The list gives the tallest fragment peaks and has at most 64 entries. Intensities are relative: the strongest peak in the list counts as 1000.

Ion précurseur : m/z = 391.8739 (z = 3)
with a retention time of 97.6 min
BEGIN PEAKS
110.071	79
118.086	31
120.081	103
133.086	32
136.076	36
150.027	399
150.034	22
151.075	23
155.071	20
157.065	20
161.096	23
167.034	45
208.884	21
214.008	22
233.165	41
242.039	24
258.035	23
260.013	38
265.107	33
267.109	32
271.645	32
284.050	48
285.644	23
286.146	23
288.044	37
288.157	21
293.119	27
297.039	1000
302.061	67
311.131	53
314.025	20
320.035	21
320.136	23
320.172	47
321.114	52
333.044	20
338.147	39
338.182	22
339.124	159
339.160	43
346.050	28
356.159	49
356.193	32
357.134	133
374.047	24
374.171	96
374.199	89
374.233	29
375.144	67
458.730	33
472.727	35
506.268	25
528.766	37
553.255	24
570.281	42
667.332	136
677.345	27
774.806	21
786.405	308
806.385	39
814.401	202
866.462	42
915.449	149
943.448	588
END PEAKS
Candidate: HERFPFELV, possible or HERFPFEIV, possible
Leucine and isoleucine cannot be told apart here.
Precursor neutral mass: 1172.600 Da
Fragment ions (best match): H immonium 110.071; y1 118.086; F immonium 120.081; b2 267.109; b4++ 285.644; PFE-H2O internal 356.159; PFE internal 374.171; b8++ 528.766; b4-NH3 553.255; b4 570.281; b5 667.332; a6 786.405; b6 814.401; a7 915.449; b7 943.448

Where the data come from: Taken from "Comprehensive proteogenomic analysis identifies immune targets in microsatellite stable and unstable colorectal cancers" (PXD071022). The sample was sourced from Homo sapiens. The sample: material: primary tumor tissue (large intestine); clinical group: mucinous adenocarcinoma; extract: HLA class I peptides (W6/32 immunoprecipitation). These are peptides measured without any protease digest. The mass spectrometer used for acquisition was Orbitrap Ascend.